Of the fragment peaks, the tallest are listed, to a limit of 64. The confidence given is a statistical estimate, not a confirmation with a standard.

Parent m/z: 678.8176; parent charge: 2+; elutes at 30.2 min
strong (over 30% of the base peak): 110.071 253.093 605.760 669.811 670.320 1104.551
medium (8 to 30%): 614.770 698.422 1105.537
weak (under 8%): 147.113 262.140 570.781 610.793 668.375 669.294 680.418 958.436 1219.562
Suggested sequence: HDGTYDRIHDK - near certain
Modifications: none; Chemical formula: C57H85N19O20; Calculated mass: 1355.6218 Da; Precursor mass error: -0.9 ppm; Intensity explained: 74%; Cleavages seen: 6 of 10; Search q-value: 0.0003; Organism: Pseudomonas putida; Order not fixed by the main ion series: G3-D6, R7-I8
Peak annotations: Imm-H = 110.071, b_2 = 253.093, b_10(2+) = 605.760, y_9 = 1104.551, precursor-H2O(2+) = 669.811, y_10 = 1219.562, y_2 = 262.140, y_5 = 668.375, b_8 = 958.436, y_1 = 147.113

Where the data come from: The sample analysed here came from Pseudomonas putida KT2440. Conditions of this sample: strain: PaW85 (KT2440 isogenic); material: whole cells; genotype: rluA deletion; medium: M9 glucose + casamino acids; time: mid-log phase. The sample was digested using trypsin. For these measurements the instrument was LTQ Orbitrap XL.